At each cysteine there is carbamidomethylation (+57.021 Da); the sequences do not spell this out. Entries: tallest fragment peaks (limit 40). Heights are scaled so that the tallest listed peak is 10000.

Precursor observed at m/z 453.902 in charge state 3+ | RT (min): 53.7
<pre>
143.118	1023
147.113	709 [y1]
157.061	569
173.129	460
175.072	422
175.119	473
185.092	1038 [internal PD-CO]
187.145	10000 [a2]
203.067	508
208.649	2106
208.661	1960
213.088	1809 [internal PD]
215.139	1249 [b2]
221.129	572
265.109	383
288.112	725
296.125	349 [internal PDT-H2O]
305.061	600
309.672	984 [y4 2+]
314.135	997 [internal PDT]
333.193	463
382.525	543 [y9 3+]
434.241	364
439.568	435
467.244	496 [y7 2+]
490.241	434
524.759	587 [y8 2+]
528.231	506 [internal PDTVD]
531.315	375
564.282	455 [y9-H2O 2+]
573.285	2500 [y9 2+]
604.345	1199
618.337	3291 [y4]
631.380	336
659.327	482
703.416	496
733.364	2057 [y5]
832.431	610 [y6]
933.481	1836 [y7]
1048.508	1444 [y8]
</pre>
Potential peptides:
1. TLPDTVDWREK: 0.99
Intensity explained: 69%
Backbone bonds with an ion: 7 of 10
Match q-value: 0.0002
Taxon: Mus musculus
Measured neutral mass: 1358.684 Da

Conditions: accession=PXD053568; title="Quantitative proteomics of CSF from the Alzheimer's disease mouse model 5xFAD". In terms of species, the sample is from Mus musculus. Protein digestion was performed with trypsin. Acquisition: HCD on Q Exactive HF.